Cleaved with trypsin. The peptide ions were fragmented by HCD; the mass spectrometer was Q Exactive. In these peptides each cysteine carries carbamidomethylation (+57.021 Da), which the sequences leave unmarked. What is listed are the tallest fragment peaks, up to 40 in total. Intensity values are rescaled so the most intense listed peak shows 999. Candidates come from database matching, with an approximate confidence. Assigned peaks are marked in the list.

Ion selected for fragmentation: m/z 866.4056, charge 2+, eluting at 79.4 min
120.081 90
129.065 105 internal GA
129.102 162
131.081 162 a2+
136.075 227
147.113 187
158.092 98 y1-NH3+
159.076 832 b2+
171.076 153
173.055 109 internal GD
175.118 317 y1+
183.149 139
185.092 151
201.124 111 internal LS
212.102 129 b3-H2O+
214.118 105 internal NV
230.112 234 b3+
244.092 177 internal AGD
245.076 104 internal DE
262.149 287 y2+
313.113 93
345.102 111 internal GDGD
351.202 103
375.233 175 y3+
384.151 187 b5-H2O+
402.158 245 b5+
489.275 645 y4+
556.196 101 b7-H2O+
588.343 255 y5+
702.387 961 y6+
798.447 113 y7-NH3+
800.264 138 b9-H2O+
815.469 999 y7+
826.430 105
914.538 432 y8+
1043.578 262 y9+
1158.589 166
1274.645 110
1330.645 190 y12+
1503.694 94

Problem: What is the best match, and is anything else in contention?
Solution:
1) TGAGDGDDEVINVNLSR (99%)

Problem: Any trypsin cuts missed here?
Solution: Zero.

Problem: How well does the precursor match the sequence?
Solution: The calculated m/z comes out at 866.4108, for an error of -6.0 ppm.